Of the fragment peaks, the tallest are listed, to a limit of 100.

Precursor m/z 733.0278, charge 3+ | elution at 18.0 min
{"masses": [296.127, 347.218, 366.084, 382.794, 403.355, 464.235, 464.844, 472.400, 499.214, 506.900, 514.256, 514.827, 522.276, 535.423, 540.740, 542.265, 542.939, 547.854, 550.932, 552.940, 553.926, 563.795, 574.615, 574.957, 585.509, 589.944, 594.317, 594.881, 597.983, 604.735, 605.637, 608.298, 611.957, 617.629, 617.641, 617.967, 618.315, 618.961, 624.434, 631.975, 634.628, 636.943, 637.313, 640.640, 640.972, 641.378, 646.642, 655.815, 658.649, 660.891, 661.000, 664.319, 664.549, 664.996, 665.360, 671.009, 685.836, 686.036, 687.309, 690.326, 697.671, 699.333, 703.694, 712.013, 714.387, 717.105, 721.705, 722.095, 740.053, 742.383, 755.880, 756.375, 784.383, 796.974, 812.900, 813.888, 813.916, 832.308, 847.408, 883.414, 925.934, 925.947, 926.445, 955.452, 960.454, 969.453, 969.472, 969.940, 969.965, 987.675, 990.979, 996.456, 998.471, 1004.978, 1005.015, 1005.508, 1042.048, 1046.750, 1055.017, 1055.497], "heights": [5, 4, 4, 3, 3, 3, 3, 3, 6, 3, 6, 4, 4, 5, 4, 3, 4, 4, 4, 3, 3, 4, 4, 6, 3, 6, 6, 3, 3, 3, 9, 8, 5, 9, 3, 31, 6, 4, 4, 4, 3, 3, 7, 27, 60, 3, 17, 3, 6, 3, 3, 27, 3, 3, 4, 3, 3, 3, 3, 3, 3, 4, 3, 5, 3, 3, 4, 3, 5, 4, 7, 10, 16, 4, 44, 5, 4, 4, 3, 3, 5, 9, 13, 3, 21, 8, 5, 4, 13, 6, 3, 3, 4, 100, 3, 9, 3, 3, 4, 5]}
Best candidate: SGYGRRYASGPSASLGGPESAVA
How sure: highly likely, 90%
Modifications: none; Chemical formula: C93H145N29O33; Precursor error: +2.6 ppm; Share of listed intensity explained: 33%; Bond coverage: 10 of 22; Residues the ladder does not order: S1-S9, P11-A13, P18-E19, V22-A23
Peak annotations:
* 655.815 = b13²⁺
* 690.326 = b14-H2O²⁺
* 699.333 = b14²⁺
* 755.880 = b15²⁺
* 756.375 = b15²⁺ 13C
* 784.383 = b16²⁺
* 812.900 = b17²⁺
* 925.947 = b19²⁺
* 926.445 = b19²⁺ 13C
* 960.454 = b20-H2O²⁺
* 969.453 = b20²⁺
* 996.456 = b21-NH3²⁺
* 998.471 = b9
* 1004.978 = b21²⁺
* 1055.497 = b10

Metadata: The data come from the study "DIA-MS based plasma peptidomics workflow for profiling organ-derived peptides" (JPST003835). The sample originates from Mus musculus. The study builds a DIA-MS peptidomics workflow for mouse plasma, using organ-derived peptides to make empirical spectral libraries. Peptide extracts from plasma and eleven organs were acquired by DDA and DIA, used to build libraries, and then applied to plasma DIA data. Sample conditions: material: muscle; extract: endogenous peptide extract. Was there a digestion step? No, the peptides were measured without protease treatment. The spectra were recorded on timsTOF HT.